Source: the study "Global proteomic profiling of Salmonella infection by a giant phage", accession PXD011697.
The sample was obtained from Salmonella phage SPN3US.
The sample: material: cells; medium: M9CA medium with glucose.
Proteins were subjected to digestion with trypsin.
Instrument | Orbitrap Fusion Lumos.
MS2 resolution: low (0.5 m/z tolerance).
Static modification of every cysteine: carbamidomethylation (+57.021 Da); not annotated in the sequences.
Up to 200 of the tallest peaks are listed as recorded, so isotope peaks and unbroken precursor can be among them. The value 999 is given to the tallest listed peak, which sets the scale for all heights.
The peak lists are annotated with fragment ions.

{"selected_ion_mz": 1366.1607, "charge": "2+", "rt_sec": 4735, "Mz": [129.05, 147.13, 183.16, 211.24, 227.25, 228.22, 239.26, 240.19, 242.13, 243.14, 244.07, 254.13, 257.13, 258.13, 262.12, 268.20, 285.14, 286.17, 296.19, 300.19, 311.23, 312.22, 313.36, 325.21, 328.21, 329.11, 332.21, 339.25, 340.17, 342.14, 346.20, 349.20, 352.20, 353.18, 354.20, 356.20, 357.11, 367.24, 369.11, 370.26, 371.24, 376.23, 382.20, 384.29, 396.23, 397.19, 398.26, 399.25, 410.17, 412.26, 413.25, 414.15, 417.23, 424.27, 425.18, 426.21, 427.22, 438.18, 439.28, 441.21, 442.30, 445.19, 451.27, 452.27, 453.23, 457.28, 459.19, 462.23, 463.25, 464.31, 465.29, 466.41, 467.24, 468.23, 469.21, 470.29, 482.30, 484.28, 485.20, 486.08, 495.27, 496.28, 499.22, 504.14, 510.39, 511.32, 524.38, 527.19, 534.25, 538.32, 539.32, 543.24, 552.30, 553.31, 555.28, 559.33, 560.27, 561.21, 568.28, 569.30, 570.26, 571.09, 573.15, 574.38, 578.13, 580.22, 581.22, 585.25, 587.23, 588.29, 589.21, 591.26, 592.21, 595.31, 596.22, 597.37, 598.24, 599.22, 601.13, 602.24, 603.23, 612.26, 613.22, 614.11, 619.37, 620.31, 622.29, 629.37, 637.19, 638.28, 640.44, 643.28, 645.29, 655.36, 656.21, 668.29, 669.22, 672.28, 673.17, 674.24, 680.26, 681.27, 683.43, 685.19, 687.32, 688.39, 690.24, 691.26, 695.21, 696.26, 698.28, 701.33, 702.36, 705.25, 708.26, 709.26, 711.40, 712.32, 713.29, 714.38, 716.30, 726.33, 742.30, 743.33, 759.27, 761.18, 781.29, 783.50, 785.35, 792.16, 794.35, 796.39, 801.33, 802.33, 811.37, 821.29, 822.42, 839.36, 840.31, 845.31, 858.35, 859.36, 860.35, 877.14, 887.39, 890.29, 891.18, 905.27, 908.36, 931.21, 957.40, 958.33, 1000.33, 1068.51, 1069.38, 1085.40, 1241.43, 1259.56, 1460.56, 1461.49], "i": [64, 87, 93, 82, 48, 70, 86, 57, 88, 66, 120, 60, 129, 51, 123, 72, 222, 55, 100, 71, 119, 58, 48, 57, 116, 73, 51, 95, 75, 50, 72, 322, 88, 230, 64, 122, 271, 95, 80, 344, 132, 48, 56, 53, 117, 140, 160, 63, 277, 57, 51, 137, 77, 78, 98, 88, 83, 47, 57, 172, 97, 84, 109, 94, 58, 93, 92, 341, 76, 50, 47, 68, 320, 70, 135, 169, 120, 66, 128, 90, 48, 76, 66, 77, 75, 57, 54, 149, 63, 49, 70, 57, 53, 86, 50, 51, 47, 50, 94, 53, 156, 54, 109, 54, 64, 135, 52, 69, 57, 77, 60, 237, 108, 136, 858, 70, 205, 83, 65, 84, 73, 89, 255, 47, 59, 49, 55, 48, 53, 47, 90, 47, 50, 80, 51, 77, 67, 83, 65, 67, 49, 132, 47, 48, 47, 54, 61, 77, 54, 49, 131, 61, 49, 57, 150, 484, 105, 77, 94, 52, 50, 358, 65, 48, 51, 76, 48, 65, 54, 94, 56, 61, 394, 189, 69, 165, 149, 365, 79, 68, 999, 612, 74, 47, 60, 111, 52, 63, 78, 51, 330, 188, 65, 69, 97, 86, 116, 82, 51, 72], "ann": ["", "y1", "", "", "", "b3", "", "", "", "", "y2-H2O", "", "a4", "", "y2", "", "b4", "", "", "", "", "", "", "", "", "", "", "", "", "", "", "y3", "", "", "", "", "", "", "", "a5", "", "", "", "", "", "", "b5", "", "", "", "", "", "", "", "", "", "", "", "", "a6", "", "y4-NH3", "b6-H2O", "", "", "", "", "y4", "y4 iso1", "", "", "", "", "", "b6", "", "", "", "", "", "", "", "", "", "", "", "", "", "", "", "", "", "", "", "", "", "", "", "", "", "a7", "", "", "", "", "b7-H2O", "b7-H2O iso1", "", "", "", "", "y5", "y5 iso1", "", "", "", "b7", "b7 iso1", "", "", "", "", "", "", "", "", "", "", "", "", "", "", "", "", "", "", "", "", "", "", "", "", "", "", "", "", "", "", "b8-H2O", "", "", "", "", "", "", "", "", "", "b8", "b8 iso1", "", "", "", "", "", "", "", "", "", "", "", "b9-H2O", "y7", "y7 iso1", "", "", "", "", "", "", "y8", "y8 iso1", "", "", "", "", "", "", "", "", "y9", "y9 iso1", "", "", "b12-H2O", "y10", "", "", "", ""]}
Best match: GGLGLAEDTSDAAISCQQVGPIELSDK 99%
PTMs: only the fixed ones
Formula: C113H187N31O45S
Precursor error: +1.8 ppm
Explained intensity: 31%
Bonds covered: 15 of 26
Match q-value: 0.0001
Measured neutral mass: 2730.307 Da
Order taken from the database: G1-L3, T9-Q17, P21-I22